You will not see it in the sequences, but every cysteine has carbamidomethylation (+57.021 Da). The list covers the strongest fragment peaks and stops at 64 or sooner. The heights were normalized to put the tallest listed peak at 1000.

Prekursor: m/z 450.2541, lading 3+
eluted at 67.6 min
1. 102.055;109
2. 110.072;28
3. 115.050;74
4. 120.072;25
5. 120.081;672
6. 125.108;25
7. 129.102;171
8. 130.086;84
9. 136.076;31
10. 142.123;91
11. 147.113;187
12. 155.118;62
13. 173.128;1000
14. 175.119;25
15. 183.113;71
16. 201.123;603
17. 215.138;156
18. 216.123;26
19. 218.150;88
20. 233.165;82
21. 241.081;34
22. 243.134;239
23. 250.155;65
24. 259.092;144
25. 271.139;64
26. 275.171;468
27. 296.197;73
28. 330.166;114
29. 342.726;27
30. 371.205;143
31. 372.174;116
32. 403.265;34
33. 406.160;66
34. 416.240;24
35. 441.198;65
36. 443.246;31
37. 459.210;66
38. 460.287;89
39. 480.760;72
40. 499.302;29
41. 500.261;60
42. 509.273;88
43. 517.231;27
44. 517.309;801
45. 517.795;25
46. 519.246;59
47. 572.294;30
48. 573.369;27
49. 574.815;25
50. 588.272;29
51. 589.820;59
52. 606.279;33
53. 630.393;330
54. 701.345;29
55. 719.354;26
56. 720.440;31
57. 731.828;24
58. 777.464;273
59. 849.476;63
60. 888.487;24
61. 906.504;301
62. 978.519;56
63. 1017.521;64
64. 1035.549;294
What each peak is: 147.113 is y1 +K; 218.150 is y2 +A; 275.171 is y3 +G; 517.309 is y4 +K(gg); 630.393 is y5 +I; 777.464 is y6 +F; 906.504 is y7 +E; 1035.549 is y8 +E; 574.815 is y9^2 +L; 201.123 is b2 +LS; 443.246 is b4 +LE; 572.294 is b5 +E; 719.354 is b6 +F; 129.102 is y1-18; 130.086 is y1-17; 499.302 is y4-18; 888.487 is y7-18; 509.273 is y8-18^2; 183.113 is b2-18; 296.197 is b3-18; 701.345 is b6-18; 173.128 is a2; 215.138 is int LE-28; 241.081 is int EE-18; 243.134 is int LE; 259.092 is int EE; 330.166 is int SLE; 371.205 is int K(gg)GA; 372.174 is int LEE; 406.160 is int EEF; 459.210 is int SLEE; 519.246 is int LEEF; 102.055 is E immonium; 120.081 is F immonium
Leading candidate: LSLEEFIK(gg)GAK
ID confidence: very high
Mods: a diglycine remnant of ubiquitin on K8
Elemental formula: C61H101N15O19
Intensity explained: 83%
Cleavages seen: 9 of 10
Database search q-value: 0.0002
Protein: Hippocalcin-like protein 1 (Hpcal1, P62748)
Order not shown by the fragments: L1-S2

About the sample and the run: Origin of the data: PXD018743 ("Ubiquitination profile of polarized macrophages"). The sample analysed here came from Mus musculus. The sample: material: macrophages; treatment: interleukin-4; extract: K-ε-GG ubiquitin remnant peptide enrichment. Enzyme: trypsin. Run on Q Exactive, fragmented with HCD.